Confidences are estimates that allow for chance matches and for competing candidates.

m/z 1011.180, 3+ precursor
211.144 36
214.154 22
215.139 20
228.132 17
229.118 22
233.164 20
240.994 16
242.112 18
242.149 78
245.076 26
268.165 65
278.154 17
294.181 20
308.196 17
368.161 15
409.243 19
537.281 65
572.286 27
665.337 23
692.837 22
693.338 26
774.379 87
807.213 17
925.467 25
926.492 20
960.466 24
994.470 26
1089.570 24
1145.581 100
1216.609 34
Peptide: QIIAEEGAM[Oxidation]ALTTGLGATAAGYFIQGWFK
Confidence: low
Precursor neutral mass: 3030.518 Da
Peak labels: 294.181 y(2); 537.281 y(4); 665.337 y(5); 1145.581 y(9); 1216.609 y(10); 242.149 b(2); 409.243 b(4)-NH3; 214.154 a(2); 228.132 GLG internal; 368.161 GYF internal

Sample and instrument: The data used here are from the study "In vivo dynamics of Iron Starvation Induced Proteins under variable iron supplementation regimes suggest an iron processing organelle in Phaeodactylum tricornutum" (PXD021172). The sample comes from Phaeodactylum tricornutum. Conditions of this sample: material: cells. Cleavage enzyme: trypsin. Spectrometer: Q Exactive Plus.